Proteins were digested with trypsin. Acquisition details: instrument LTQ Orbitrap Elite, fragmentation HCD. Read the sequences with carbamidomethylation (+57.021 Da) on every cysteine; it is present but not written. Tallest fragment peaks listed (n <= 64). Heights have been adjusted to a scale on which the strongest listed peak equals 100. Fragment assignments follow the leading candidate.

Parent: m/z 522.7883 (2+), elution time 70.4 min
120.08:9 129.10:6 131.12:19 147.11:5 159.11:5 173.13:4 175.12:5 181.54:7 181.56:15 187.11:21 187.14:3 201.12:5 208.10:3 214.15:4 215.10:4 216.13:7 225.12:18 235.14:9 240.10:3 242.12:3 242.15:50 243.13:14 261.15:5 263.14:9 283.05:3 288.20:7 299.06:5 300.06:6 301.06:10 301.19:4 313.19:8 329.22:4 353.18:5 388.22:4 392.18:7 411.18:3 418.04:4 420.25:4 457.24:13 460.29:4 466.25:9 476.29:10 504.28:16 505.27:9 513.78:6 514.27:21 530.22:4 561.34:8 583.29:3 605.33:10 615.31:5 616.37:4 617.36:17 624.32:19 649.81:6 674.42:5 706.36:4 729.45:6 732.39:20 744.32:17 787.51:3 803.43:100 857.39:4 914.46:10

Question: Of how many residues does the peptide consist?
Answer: The peptide has 9 residues.

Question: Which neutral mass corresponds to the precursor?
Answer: Multiplying (m/z − 1.00728) by 2 gives a neutral mass of 1043.562 Da.

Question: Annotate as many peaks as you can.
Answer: 173.13 -> internal LS-CO, 175.12 -> y1, 201.12 -> internal LS, 214.15 -> a2, 225.12 -> b2-NH3, 242.15 -> b2, 243.13 -> internal EL, 288.20 -> y2, 313.19 -> b3, 411.18 -> b4-NH3, 457.24 -> y8-H2O 2+, 466.25 -> y8 2+, 504.28 -> y4, 513.78 -> parent-H2O 2+, 514.27 -> parent-NH3 2+, 617.36 -> y5, 732.39 -> y6, 803.43 -> y7, 914.46 -> y8-NH3

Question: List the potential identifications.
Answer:
- LQADLSELR, probability 99%